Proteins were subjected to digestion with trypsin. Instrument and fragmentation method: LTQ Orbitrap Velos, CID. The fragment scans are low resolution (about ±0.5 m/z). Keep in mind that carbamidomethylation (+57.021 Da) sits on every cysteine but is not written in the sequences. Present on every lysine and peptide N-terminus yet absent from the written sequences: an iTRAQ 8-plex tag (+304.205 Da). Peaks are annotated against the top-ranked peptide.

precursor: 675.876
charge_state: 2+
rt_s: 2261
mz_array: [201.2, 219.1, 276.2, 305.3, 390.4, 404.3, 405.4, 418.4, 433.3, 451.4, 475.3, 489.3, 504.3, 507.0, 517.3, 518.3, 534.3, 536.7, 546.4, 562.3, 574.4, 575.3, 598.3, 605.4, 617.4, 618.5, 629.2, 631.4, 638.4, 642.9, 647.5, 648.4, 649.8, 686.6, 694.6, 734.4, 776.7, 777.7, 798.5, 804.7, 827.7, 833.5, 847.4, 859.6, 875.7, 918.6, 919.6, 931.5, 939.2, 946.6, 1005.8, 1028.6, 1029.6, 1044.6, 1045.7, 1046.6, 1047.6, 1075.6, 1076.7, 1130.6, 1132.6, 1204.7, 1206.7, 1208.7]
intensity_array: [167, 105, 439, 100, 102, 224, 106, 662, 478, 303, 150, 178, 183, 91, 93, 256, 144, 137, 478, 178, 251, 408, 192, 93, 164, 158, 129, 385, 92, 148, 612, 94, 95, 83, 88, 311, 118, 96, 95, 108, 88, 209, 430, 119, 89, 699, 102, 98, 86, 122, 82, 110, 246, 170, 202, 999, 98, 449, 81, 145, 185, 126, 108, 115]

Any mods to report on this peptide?
None to report.

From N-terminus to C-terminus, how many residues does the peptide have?
9 residues long.

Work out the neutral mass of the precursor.
1349.737 Da; that is (m/z − 1.00728) times 2.

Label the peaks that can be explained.
276.2 y2 +TR | 518.3 y4 +IE | 647.5 y5 +E | 734.4 y6 +S | 847.4 y7 +L | 918.6 y8 +A | 433.3 b1 +Q | 504.3 b2 +A | 617.4 b3 +L | 833.5 b5 +SE | 946.6 b6 +I | 1075.6 b7 +E | 648.4 y5 isotope | 919.6 y8 isotope | 1076.7 b7 isotope

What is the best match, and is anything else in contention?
{"QALSEIETR": 0.99}